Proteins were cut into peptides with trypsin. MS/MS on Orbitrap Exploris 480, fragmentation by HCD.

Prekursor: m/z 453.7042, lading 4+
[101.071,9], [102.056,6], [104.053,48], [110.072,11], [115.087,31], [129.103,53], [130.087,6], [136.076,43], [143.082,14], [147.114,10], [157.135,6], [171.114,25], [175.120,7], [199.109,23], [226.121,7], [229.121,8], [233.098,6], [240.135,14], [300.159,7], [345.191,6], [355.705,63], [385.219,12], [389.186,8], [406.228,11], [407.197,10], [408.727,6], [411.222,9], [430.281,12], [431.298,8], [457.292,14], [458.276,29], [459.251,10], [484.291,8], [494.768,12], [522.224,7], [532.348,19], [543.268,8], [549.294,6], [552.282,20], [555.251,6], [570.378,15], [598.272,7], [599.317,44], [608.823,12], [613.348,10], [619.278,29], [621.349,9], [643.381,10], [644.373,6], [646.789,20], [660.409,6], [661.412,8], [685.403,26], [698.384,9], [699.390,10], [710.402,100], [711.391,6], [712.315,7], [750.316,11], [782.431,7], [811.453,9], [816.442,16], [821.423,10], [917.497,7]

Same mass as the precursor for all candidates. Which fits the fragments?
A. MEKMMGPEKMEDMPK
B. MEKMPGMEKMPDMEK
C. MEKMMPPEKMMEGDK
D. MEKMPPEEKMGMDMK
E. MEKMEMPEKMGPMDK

B

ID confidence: 0.99
Peak annotations:
immonium E: 102.056
immonium M: 104.053
y1-H2O: 129.103
y1-NH3: 130.087
y1: 147.114
a2: 233.098
b3: 389.186
y3: 407.197
y4: 522.224
y10^2: 598.272
y5: 619.278
y11^2: 646.789
y12^2: 712.315
y6: 750.316
Probable co-eluting peptide: RIDVDVQTGKVK (3+, m/z 453.27): b3 385.219, y4 431.298, b4 484.291, y5 532.348, b5 599.317, y6 660.409, b6 698.384